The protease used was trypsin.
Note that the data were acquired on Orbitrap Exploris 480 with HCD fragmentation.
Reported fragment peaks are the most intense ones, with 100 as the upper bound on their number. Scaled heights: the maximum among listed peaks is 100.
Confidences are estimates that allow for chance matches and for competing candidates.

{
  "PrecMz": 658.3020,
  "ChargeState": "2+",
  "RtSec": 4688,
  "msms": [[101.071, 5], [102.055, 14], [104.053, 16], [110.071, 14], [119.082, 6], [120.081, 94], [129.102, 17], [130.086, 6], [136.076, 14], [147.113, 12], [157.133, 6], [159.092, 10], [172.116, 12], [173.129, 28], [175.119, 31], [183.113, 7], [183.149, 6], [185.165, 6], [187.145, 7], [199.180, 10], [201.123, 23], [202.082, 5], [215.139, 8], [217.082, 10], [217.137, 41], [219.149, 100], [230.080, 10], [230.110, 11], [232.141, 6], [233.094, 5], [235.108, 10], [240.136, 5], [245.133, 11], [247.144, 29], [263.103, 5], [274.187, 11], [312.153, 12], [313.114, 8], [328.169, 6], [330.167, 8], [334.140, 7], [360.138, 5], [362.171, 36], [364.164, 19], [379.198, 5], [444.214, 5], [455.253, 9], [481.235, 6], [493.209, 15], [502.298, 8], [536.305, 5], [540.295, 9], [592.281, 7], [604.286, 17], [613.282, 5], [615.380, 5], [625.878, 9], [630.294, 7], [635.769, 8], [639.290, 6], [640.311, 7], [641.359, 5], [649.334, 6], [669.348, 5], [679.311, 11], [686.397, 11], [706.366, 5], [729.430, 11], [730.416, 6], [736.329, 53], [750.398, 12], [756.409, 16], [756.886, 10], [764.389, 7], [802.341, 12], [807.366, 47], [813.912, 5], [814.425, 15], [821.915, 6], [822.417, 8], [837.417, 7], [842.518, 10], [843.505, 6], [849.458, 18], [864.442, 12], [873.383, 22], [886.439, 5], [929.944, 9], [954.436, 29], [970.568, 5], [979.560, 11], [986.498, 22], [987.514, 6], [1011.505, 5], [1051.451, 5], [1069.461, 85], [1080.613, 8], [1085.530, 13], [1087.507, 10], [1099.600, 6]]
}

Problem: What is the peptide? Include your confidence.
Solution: FVDFAGSVEGC[+57.0215]K, 0.99

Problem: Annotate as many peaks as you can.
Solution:
- a2, 219.149
- Imm-F, 120.081
- y10, 1069.461
- y7, 736.329
- y8, 807.366
- b3, 362.171
- b2, 247.144
- y9, 954.436
- y3, 364.164
- y1-H2O, 129.102
- y4, 493.209
- Imm-E, 102.055
- y1, 147.113
- y6, 679.311
- int(DFA), 334.140
- y5, 592.281
- y1-NH3, 130.086
- y10-H2O, 1051.451
Further peaks fit a co-eluting peptide: LSEMTNSETHLNIVEVR, charge 3, m/z 658.00; its peaks: y1 175.119, b2 201.123, y2 274.187, b3 330.167, y4 502.298, y5 615.380, y6 729.430, y9 1080.613